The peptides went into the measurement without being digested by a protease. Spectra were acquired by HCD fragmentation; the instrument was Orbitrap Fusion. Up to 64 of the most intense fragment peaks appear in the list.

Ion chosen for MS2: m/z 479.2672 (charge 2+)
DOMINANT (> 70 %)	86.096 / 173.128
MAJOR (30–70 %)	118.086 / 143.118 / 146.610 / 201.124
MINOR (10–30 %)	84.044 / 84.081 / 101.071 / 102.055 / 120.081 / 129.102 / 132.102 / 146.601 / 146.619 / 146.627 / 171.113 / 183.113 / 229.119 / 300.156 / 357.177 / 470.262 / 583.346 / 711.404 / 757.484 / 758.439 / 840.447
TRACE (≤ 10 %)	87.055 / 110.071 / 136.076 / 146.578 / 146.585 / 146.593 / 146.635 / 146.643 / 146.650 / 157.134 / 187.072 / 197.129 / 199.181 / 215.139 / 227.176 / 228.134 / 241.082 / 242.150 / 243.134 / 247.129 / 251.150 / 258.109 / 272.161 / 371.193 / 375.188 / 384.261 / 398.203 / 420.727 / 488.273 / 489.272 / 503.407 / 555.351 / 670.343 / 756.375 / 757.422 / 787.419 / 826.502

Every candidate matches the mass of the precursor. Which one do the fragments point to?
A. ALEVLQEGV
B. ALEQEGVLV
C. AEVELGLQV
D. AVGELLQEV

Candidate D: AVGELLQEV.

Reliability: 99%
Assigned peaks:
84.044  Imm-E-H2O
86.096  Imm-L/I
101.071  Imm-Q
102.055  Imm-E
118.086  y1
143.118  a2
171.113  b2
228.134  b3
229.119  y2-H2O
247.129  y2
300.156  int GEL
357.177  b4
371.193  int LQE
375.188  y3
470.262  b5
488.273  y4
555.351  a6
583.346  b6
711.404  b7
787.419  y7
840.447  b8